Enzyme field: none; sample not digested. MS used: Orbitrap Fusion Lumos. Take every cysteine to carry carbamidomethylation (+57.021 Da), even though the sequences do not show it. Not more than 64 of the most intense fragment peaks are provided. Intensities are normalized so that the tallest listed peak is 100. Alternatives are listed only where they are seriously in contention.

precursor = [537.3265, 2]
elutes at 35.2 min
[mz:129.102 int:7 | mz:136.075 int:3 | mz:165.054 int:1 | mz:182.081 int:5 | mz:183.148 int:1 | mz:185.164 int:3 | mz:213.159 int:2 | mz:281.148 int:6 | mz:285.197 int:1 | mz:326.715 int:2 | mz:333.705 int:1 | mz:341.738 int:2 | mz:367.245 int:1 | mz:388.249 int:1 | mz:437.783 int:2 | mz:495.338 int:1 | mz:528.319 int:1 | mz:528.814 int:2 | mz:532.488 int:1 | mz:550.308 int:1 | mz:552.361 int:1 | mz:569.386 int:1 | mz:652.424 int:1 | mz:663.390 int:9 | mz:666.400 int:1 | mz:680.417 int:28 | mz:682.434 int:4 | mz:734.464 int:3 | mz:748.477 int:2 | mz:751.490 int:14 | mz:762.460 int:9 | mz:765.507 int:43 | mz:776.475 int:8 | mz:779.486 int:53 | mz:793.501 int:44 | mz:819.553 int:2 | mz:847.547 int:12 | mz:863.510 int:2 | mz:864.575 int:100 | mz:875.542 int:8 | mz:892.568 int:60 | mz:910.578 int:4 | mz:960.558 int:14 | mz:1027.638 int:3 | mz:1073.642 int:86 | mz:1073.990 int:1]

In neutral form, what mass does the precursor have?
First m/z − 1.00728, then × 2: 1072.638 Da.

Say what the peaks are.
y1 = 182.081; y2 = 281.148; y7 = 863.510; y8 = 960.558; b3 = 367.245; b4 = 495.338; b5 = 552.361; b6 = 680.417; b7 = 793.501; b8 = 892.568; b6-NH3 = 663.390; b7-NH3 = 776.475; b7-H2O²⁺ = 388.249; b8-NH3 = 875.542; b8-H2O²⁺ = 437.783; a2 = 183.148; a6 = 652.424; a7 = 765.507; a8 = 864.575; parent-H2O²⁺ = 528.319; parent-NH3²⁺ = 528.814; parent = 1073.642; Imm-Y = 136.075

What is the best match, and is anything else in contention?
LPRKGQLVY (confidence 0.99)

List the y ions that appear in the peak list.
y1, y2, y7 and y8.

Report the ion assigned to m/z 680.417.
The ion at m/z 680.417 is b6, corresponding to the first 6 residues (LPRKGQ), charge 1+.